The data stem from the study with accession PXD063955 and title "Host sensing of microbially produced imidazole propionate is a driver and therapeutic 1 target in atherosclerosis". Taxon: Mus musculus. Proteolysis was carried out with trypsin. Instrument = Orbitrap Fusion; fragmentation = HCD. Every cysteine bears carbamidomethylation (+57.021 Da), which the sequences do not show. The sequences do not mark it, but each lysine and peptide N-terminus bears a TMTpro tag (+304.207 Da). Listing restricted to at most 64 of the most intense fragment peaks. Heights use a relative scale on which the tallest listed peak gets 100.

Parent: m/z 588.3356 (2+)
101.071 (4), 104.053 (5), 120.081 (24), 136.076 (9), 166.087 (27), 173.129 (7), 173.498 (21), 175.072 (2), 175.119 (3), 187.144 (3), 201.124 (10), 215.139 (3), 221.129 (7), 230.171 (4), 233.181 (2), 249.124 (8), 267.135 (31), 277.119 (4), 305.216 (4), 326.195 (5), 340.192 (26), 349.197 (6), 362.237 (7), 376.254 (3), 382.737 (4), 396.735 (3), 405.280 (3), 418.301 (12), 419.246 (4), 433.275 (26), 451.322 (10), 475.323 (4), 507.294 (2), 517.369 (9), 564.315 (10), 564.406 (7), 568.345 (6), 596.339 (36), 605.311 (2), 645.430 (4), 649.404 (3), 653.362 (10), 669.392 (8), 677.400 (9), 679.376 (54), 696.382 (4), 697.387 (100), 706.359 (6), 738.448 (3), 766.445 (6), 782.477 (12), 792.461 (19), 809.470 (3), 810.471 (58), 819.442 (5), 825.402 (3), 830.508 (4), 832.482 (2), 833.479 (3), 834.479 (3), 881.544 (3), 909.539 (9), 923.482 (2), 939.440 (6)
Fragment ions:
y1 +F: 166.087
y2 +T: 267.135
b1 +G: 362.237
b2 +A: 433.275
b3 +Y: 596.339
b4 +T: 697.387
b5 +L: 810.471
b6 +V: 909.539
y2-H2O: 249.124
b4-H2O: 679.376
b5-H2O: 792.461
a2: 405.280
a3: 568.345
a4: 669.392
a5: 782.477
a6: 881.544
VT-CO internal: 173.129
TL-CO internal: 187.144
VT internal: 201.124
TL internal: 215.139
immonium F: 120.081
immonium Y: 136.076
whole tag: 305.216
Best candidate: GAYTLVTF
Assignment confidence: almost certain
PTMs: only the fixed ones; Elemental formula: C50[13C]7H87N9[15N]2O15; Calculated mass: 1174.6559 Da; Mass error: +0.7 ppm; Bond coverage: 7 of 7; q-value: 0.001; Source protein: Lysosomal alpha-glucosidase (Gaa, P70699); Location: 872-879; Taxon: Mus musculus; Measured neutral mass: 1174.657 Da; Termini: one end was not made by the enzyme; Residues whose order the peaks leave open: none